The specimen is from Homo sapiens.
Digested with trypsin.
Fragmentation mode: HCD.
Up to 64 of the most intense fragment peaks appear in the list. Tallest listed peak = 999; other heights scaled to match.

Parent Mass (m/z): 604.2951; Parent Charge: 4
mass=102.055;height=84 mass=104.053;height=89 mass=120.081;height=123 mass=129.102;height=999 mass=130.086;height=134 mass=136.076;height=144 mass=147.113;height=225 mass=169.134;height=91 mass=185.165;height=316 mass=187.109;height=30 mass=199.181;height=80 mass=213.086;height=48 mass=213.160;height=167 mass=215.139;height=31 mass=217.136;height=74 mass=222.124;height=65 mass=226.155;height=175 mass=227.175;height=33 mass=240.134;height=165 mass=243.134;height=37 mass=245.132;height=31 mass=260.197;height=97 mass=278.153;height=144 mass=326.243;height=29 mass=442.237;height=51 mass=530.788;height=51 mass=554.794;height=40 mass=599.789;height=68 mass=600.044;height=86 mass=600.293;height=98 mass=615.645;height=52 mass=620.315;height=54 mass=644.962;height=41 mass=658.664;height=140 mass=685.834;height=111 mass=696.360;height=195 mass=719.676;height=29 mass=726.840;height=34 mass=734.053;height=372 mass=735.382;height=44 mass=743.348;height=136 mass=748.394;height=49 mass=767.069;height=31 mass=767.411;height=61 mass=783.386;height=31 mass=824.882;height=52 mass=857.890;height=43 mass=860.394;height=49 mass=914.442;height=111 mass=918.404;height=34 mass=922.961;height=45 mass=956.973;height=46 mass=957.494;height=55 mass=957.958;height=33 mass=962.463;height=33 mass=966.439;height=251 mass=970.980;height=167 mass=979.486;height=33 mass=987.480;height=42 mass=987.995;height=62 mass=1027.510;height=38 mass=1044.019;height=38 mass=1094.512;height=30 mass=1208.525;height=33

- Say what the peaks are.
  * 147.113 = y1+ +K
* 278.153 = y2+ +M
* 554.794 = y9++
* 620.315 = y10++ +M
* 685.834 = y11++ +M
* 743.348 = y12++ +D
* 824.882 = y13++ +Y
* 860.394 = y14++ +A
* 966.439 = y16++ +PD
* 719.676 = y18+++ +PK
* 129.102 = y1-H2O+
* 130.086 = y1-NH3+
* 240.134 = b2-H2O+
* 748.394 = b7-H2O+
* 102.055 = a1+
* 599.789 = parent-H2O++++
* 600.044 = parent-NH3++++
* 104.053 = imm(M)
* 120.081 = imm(F)
* 136.076 = imm(Y)
* 600.293 = parent-NH3++++ isotope

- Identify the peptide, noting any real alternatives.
  EKPKPDAYDMMVRELGFEMK
Confidence: 99%

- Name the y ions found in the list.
  y1, y2, y9, y10, y11, y12, y13, y14, y16 and y18.

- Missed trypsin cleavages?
  It contains 1, located after R13.

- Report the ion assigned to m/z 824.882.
  m/z: 824.882 | Ion: y13++ | Description: the last 13 residues (YDMMVRELGFEMK), charge 2+

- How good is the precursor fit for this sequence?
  +1.4 ppm, based on a calculated m/z of 604.2943.